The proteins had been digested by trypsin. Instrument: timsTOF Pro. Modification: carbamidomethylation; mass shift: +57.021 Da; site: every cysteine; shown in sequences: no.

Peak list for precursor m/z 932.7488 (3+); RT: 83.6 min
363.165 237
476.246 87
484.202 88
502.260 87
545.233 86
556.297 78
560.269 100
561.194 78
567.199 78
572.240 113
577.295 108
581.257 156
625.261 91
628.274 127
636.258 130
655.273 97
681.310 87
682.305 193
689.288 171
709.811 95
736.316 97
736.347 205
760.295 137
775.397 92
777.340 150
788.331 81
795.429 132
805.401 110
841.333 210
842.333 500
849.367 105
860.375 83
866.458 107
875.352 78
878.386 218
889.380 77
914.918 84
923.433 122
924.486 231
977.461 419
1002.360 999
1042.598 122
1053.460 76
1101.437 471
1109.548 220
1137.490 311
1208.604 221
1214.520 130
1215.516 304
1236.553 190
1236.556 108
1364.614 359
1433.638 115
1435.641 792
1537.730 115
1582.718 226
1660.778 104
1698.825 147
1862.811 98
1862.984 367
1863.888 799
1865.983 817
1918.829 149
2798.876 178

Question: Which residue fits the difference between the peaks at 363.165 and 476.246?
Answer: Subtraction gives 113.081, which matches the residue mass of leucine or isoleucine (L/I) (113.084).

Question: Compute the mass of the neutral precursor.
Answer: 2795.225 Da, where the mass equals 3 times (m/z − 1.00728).

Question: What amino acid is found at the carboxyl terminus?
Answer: It is lysine (K).

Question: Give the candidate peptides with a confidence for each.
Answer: AQYITDGEVCVQAFLVCCTEM(ox)ASK, 0.99

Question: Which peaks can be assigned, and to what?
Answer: 1002.360 y8, 1435.641 b13, 842.333 y7, 1101.437 y9, 977.461 b9, 1364.614 b12, 1137.490 b10, 363.165 b3, 1582.718 b14, 878.386 b8, 682.305 y6, 581.257 y5, 1918.829 y16, 1214.520 y10, 577.295 b5, 1236.556 b11, 560.269 b5-NH3, 476.246 b4, 860.375 b8-H2O

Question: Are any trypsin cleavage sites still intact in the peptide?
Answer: No site was missed.

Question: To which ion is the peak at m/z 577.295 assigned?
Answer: For m/z 577.295, the assignment is b5: the first 5 residues (AQYIT), charge 1+.

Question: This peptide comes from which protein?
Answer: Complement C3 (LOC106605128, A0ABM3ETF7, Salmo salar), residues 711 to 734; it is shared, with other genes numbering 1.

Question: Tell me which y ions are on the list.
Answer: y5, y6, y7, y8, y9, y10 and y16.